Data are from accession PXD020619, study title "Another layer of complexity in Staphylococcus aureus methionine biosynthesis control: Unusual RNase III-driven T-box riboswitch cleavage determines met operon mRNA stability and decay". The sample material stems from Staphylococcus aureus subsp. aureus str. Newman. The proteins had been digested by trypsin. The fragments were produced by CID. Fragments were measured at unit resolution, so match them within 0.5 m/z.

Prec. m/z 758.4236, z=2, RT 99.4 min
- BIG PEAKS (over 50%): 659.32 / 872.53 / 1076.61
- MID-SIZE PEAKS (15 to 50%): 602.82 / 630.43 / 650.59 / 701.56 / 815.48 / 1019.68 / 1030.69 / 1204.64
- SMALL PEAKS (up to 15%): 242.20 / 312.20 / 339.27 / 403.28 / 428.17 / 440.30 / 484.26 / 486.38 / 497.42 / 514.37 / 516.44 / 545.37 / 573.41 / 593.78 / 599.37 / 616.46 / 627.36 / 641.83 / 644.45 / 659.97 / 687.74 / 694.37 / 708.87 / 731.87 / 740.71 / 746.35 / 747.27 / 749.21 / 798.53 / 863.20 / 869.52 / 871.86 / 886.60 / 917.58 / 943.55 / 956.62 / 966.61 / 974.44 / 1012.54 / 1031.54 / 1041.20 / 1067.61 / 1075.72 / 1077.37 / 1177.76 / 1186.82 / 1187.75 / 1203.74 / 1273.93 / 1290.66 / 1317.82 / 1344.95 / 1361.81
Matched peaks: y3 +LAK[Label:13C(6)15N(2)] at 339.27; y4 +F at 486.38; y5 +S at 573.41; y6 +G at 630.43; y7 +A at 701.56; y9 +GN at 872.53; y10 +F at 1019.68; y11 +G at 1076.61; y12 +Q at 1204.64; y12++ at 602.82; y13 +I at 1317.82; y13++ at 659.32; b3 +VVI at 312.20; b4 +Q at 440.30; b5 +G at 497.42; b6 +F at 644.45; b9 +GNA at 886.60; b10 +G at 943.55; b11 +S at 1030.69; b12 +F at 1177.76; b13 +L at 1290.66; b14 +A at 1361.81; y12-NH3 at 1187.75; y12-H2O++ at 593.78; y13-H2O++ at 650.59; b6-NH3 at 627.36; b9-NH3 at 869.52; b11-H2O at 1012.54; a6 at 616.46; y8 or b8 at 815.48; p-H2O++ at 749.21; b11 isotope at 1031.54
Peptide call: VVIQGFGNAGSFLAK[Label:13C(6)15N(2)] (0.99)
Mods: a heavy SILAC label on K15
Elemental formula: C64[13C]6H110N16[15N]2O19
Mass error: -0.7 ppm
Explained intensity: 80%
Protein match: NAD-specific glutamate dehydrogenase (gluD, Q99VD0)
Species: Staphylococcus aureus
Neutral mass: 1514.833 Da
Order taken from the database: G7-N8